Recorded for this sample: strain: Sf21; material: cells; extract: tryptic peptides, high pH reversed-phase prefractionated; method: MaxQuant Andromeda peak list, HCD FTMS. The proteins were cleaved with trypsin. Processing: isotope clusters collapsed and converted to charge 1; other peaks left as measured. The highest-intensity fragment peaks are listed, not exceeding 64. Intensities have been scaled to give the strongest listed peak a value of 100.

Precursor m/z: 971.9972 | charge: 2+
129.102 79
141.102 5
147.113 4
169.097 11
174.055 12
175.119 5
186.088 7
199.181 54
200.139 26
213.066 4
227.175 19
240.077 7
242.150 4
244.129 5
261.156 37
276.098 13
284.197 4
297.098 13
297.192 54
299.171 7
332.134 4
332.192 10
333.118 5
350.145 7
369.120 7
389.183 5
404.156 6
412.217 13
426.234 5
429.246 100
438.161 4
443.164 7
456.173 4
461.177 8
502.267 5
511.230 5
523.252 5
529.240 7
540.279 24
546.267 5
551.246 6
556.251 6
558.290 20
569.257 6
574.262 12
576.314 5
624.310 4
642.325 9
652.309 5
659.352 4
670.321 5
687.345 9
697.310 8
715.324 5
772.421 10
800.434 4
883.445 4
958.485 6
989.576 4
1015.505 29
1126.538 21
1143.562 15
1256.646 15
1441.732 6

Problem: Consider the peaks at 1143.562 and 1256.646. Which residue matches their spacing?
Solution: The gap amounts to 113.084; the matching residue is leucine or isoleucine (L/I) at residue mass 113.084.

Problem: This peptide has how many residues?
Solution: Its length is 18 residues.

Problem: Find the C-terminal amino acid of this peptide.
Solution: N = asparagine.

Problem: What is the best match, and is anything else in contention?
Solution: {"LIGW[+31.9898]GQIQGGETIEPAKN": "90%"}

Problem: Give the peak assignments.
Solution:
261.156	y2
332.192	y3
429.246	y4
558.290	y5
772.421	y7
958.485	y9
1015.505	y10
1143.562	y11
1256.646	y12
1441.732	y14
227.175	b2
284.197	b3
502.267	b4
687.345	b6
800.434	b7
244.129	y2-NH3
412.217	y4-NH3
540.279	y5-H2O
883.445	y8-H2O
1126.538	y11-NH3
670.321	b6-NH3
199.181	a2
659.352	a6
141.102	int. PA-CO
169.097	int. PA
186.088	int. GQ
200.139	int. AK
242.150	int. QI
276.098	int. GW[+31.9898]
297.192	int. PAK
299.171	int. GQI
333.118	int. GW[+31.9898]G
389.183	int. IGW[+31.9898]
404.156	int. W[+31.9898]GQ
426.234	int. EPAK
461.177	int. GW[+31.9898]GQ

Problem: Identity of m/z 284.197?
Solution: The peak at m/z 284.197 belongs to b3, i.e. the first 3 residues (LIG), charge 1+.

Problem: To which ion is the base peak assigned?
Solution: The m/z 429.246 peak is y4, meaning the last 4 residues (PAKN), charge 1+.

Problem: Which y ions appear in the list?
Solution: y2, y3, y4, y5, y7, y9, y10, y11, y12 and y14.

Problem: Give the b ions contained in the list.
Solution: b2, b3, b4, b6 and b7.